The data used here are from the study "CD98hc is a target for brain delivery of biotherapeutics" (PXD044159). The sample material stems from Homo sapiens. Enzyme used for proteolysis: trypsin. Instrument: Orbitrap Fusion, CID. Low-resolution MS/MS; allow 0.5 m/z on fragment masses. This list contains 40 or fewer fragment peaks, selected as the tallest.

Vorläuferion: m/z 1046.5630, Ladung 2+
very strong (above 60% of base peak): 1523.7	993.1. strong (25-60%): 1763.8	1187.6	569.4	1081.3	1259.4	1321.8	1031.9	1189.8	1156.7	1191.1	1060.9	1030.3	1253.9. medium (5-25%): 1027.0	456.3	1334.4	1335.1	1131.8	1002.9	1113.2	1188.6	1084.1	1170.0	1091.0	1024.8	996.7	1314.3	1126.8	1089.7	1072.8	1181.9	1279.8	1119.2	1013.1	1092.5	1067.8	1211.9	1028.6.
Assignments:
- y_13, 1523.7
- b_2 +[+229.1629]-LL, 456.3
- b_3 +L, 569.4
- b_13, 1763.8
Putative peptide: [+229.1629]-LLLPGWC[+57.0215]HLTVEDGPR, low, 60%